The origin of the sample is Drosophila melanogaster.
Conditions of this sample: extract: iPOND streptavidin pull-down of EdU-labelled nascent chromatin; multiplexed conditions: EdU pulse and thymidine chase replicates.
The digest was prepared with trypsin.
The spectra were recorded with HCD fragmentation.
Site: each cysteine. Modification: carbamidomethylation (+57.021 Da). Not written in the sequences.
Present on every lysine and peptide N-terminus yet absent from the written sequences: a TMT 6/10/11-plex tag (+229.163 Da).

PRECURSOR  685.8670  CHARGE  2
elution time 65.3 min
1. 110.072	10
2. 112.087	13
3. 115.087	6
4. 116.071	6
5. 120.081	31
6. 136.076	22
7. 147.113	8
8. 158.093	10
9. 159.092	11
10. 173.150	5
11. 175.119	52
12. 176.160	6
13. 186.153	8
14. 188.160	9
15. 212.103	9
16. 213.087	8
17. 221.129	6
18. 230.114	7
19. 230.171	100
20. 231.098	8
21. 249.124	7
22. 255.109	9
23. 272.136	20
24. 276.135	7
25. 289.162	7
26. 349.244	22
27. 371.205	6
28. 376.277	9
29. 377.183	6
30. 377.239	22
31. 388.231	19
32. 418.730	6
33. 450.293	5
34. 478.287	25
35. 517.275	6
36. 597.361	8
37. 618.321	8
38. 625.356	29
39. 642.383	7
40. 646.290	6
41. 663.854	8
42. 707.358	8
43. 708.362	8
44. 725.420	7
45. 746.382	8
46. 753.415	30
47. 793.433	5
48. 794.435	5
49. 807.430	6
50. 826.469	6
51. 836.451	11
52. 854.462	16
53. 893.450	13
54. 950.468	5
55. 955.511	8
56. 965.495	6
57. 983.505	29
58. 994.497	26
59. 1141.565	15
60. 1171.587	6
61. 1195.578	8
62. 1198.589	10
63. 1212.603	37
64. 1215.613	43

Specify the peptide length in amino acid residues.
Residues: 9.

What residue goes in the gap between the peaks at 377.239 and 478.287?
Measured gap 101.048 versus residue mass 101.048: a match to threonine (T).

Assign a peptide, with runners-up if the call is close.
FTFQTEVNR
Assignment confidence: confident, 99%

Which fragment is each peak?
{"175.119": "y1 +R", "289.162": "y2 +N", "388.231": "y3 +V", "517.275": "y4 +E", "618.321": "y5 +T", "746.382": "y6 +Q", "893.450": "y7 +F", "994.497": "y8 +T", "377.239": "b1 +F", "478.287": "b2 +T", "625.356": "b3 +F", "753.415": "b4 +Q", "854.462": "b5 +T", "983.505": "b6 +E", "158.093": "y1-NH3", "272.136": "y2-NH3", "371.205": "y3-NH3", "836.451": "b5-H2O", "965.495": "b6-H2O", "349.244": "a1", "450.293": "a2", "597.361": "a3", "725.420": "a4", "826.469": "a5", "955.511": "a6", "212.103": "internal QT-H2O", "213.087": "internal TE-H2O", "221.129": "internal TF-CO", "230.114": "internal QT", "231.098": "internal TE", "249.124": "internal TF", "276.135": "internal FQ", "377.183": "internal TFQ", "112.087": "Imm-R-NH3", "120.081": "Imm-F", "230.171": "whole tag"}

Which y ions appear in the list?
y1, y2, y3, y4, y5, y6, y7 and y8.

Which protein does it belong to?
Heat shock protein 83 (Gp93, Q9VAY2), residues 75 to 83; number of other genes with the same peptide: 1.

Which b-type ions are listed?
b1, b2, b3, b4, b5 and b6.

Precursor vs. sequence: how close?
The computed m/z is 685.8669; the error is therefore +0.1 ppm.